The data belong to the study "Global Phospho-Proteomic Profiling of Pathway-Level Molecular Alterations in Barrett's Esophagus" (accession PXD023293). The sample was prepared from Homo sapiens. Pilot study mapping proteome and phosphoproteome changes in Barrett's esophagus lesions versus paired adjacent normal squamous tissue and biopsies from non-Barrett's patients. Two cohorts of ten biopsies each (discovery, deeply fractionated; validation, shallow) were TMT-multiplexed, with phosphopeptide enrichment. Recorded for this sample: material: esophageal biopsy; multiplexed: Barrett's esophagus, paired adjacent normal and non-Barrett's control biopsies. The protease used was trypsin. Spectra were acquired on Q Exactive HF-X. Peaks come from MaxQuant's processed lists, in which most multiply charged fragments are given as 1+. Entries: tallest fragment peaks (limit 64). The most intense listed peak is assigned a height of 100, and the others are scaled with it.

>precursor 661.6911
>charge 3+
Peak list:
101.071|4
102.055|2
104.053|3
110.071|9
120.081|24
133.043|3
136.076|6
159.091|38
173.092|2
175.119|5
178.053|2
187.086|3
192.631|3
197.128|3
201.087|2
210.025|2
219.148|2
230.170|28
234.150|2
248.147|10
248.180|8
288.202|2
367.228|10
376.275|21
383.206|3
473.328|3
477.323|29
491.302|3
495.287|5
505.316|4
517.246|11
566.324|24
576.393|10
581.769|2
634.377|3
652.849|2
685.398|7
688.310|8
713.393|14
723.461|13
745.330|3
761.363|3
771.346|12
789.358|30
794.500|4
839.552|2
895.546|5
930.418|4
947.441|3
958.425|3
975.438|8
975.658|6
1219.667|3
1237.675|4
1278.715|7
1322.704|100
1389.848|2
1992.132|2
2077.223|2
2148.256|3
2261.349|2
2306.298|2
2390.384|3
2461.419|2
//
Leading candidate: (tmt)-DGN(deam)GNTWLTAFVTK(tmt), probability 0.95
Elemental formula: C84[13C]8H141N19[15N]2O27
Calculated monoisotopic mass: 1982.0515 Da
Precursor neutral mass: 1982.051 Da
Assigned peaks:
m/z 120.081: imm F
m/z 159.091: imm W
m/z 173.092: int. TA
m/z 230.170: tag ion
m/z 376.275: y1
m/z 477.323: y2
m/z 517.246: b3
m/z 576.393: y3
m/z 688.310: b5
m/z 723.461: y4
m/z 761.363: a6
m/z 771.346: b6-H2O
m/z 789.358: b6
m/z 794.500: y5
m/z 895.546: y6
m/z 947.441: a7
m/z 975.438: b7